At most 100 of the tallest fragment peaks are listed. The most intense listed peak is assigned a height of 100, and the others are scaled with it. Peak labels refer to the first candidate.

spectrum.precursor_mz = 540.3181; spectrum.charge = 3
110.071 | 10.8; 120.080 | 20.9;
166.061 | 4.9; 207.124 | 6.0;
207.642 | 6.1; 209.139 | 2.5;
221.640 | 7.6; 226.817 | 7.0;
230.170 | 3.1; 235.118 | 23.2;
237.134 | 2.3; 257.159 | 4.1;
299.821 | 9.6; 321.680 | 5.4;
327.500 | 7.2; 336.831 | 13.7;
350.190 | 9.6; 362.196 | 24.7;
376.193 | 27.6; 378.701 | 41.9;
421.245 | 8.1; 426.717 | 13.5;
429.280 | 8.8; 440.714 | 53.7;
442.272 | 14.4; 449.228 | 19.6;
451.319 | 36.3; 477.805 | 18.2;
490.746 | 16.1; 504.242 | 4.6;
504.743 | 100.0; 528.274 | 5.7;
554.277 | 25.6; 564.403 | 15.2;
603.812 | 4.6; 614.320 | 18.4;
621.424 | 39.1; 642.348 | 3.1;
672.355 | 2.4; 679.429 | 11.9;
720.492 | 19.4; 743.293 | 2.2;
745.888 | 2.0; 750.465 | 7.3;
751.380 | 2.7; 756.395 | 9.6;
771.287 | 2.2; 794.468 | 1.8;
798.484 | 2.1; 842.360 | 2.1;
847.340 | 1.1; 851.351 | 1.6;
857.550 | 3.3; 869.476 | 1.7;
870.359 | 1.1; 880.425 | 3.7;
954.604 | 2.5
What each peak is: {"y1": 451.319, "y2": 564.403, "y3": 679.429, "y4": 750.465, "b1": 442.272, "b1²⁺": 221.640, "b2²⁺": 257.159, "b3": 642.348, "b3²⁺": 321.680, "b4²⁺": 350.190, "b5": 756.395, "b5²⁺": 378.701, "b6": 869.476, "b8²⁺": 528.274, "imm. H": 110.071}
Suggested sequence: [TMTpro]-HAEGGLADLK[TMTpro]
Probability correct: 99%
Next best: none
PTMs: a TMTpro tag on the N-terminus and a TMTpro tag on K10
Mass error: -0.7 ppm
Explained intensity: 25%
Cleavages seen: 9 of 9
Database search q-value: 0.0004
Protein match: Cell division protein FtsZ (ftsZ, Q6MIG9)
Residues: 146-155

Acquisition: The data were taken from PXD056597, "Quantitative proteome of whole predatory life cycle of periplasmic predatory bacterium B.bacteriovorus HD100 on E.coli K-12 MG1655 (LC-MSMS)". Sample organism: Bdellovibrio bacteriovorus HD100. Conditions of this sample: strain: HD100 and K-12 MG1655; material: cell pellet; genotype: wild type; medium: Ca/HEPES buffer. Digestion was done with trypsin. The instrument used was Orbitrap Fusion Lumos.